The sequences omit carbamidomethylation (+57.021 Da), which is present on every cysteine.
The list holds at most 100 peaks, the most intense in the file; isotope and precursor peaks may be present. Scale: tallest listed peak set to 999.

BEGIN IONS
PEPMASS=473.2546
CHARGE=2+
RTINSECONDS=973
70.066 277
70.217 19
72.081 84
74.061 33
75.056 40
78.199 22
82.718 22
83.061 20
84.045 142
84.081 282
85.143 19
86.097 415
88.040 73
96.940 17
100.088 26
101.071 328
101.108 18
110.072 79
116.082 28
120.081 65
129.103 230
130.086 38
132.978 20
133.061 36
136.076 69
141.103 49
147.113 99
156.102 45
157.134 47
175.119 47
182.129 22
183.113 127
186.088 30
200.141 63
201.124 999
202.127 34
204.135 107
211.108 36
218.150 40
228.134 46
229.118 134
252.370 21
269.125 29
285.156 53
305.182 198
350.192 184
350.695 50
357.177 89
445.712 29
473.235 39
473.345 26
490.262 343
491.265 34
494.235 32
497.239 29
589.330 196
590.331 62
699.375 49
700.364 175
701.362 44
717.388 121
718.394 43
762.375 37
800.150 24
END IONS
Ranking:
* DIQVGQTGK | 0.99
Modified residues: none
Chemical formula: C39H68N12O15
Theoretical neutral mass: 944.4927 Da
Source protein: Electron transfer flavoprotein FAD-binding domain protein (etfA, B0M9M9)
Position in protein: 270-278
Protein's organism: Anaerostipes caccae
Residues whose order the peaks leave open: D1-I2, G5-Q6
Explained peaks:
m/z 72.081: imm. V
m/z 74.061: imm. T
m/z 84.045: imm. Q-NH3
m/z 84.081: imm. K-NH3
m/z 86.097: imm. L/I
m/z 88.040: a1
m/z 101.071: imm. Q
m/z 101.108: imm. K
m/z 129.103: y1-H2O
m/z 130.086: y1-NH3
m/z 147.113: y1
m/z 186.088: internal GQ
m/z 200.141: internal QV-CO
m/z 201.124: a2
m/z 202.127: a2 isotope
m/z 204.135: y2
m/z 211.108: b2-H2O
m/z 228.134: internal QV
m/z 229.118: b2
m/z 285.156: internal QVG
m/z 305.182: y3
m/z 350.192: y7-H2O 2+
m/z 350.695: y7-H2O 2+ isotope
m/z 357.177: b3
m/z 490.262: y5
m/z 491.265: y5 isotope
m/z 589.330: y6
m/z 590.331: y6 isotope
m/z 699.375: y7-H2O
m/z 700.364: y7-NH3
m/z 701.362: y7-NH3 isotope
m/z 717.388: y7
m/z 718.394: y7 isotope

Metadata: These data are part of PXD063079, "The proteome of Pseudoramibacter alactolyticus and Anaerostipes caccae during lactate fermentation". Organisms in this study: Anaerostipes caccae and Pseudoramibacter alactolyticus. Sample details: material: cells; time: mid-exponential phase. Proteins were digested with trypsin. Mass spectrometer Q Exactive, fragmentation HCD.